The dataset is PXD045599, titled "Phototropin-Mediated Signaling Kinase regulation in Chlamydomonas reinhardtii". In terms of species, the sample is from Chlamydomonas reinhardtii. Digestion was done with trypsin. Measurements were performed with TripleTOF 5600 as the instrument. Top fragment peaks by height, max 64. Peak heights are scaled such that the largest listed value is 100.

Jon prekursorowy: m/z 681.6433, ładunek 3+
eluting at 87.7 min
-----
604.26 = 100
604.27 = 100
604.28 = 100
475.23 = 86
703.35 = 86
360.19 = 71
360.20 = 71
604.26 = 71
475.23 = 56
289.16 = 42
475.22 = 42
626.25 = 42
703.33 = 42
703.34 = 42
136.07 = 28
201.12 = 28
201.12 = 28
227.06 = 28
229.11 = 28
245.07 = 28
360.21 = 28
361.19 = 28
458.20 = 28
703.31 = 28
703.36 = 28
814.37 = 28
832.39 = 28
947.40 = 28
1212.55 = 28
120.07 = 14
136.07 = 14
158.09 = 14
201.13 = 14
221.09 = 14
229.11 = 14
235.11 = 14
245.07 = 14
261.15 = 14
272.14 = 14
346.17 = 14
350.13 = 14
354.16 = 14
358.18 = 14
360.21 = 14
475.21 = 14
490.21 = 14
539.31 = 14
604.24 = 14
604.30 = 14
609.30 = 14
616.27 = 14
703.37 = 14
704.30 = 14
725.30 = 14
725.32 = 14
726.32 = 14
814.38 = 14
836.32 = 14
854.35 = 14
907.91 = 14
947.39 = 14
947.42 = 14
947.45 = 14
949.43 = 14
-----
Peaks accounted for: 289.16 y3 +GGR, 360.20 y4 +A, 475.23 y5 +D, 604.27 y6 +E, 703.34 y7 +V, 832.39 y8 +E, 947.40 y9 +D, 229.11 b2 +DL, 725.32 b6, 854.35 b7 +E, 272.14 y3-NH3, 458.20 y5-NH3, 229.11 y5-H2O++, 814.37 y8-H2O, 358.18 b3-H2O, 949.43 b8-H2O, 201.12 a2
Best match: DLFGYEELEDEVEDAGGR
P(correct): 99%
Modified residues: none; Molecular formula: C87H127N21O36; Mass error: +16.0 ppm; Backbone bonds with an ion: 10 of 17; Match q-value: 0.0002; Protein's organism: Chlamydomonas reinhardtii; Order taken from the database: D1-L2, F3-E6, L8-E9, G16-R18